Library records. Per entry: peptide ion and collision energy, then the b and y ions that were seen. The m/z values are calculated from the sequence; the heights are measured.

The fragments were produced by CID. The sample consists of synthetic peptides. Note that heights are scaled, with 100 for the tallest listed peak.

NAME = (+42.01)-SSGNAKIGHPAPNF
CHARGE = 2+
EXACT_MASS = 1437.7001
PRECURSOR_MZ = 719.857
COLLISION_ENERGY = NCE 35
280.13:5 = y2
370.18:2 = y7^2
377.18:73 = y3
388.15:3 = b4
448.22:7 = y4
459.18:17 = b5
496.25:1 = b10^2
526.29:3 = y10^2
531.77:6 = b11^2
545.27:33 = y5
580.30:1 = b12^2
583.31:2 = y11^2
587.28:2 = b6
611.82:4 = y12^2
637.32:19 = b13^2
655.34:9 = y13^2
682.33:8 = y6
700.36:13 = b7
739.35:13 = y7
757.38:4 = b8
852.44:18 = y8
894.44:71 = b9
980.53:13 = y9
991.50:3 = b10
1051.57:5 = y10
1062.53:100 = b11
$$$$

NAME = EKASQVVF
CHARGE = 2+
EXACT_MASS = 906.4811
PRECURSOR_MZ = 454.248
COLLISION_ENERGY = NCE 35
166.09:95 = y1
258.14:2 = b2
265.15:25 = y2
322.17:3 = b6^2
329.18:1 = b3
364.22:16 = y3
371.71:61 = b7^2
389.73:2 = y7^2
416.21:3 = b4
492.28:3 = y4
544.27:11 = b5
579.31:2 = y5
643.34:23 = b6
650.35:8 = y6
742.41:100 = b7
778.45:3 = y7
$$$$

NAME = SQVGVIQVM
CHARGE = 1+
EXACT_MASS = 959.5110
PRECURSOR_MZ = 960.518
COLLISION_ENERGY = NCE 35
315.17:1 = b3
377.19:2 = y3
471.26:11 = b5
490.27:7 = y4
584.34:29 = b6
589.34:1 = y5
646.36:5 = y6
712.40:34 = b7
745.43:16 = y7
811.47:100 = b8
$$$$

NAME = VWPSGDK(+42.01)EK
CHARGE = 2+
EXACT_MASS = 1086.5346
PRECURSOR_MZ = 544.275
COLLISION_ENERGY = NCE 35
286.15:40 = b2
401.70:27 = y7^2
494.74:3 = y8^2
527.26:1 = b5
705.34:1 = y6
802.39:100 = y7
$$$$

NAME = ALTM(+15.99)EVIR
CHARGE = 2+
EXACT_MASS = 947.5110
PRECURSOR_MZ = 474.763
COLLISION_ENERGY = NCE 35
175.12:10 = y1
185.13:11 = b2
286.18:5 = b3
288.20:12 = y2
382.70:100 = y6^2
387.27:5 = y3
433.21:4 = b4
439.24:9 = y7^2
516.31:10 = y4
562.25:3 = b5
661.32:8 = b6
663.35:14 = y5
764.40:57 = y6
774.41:12 = b7
$$$$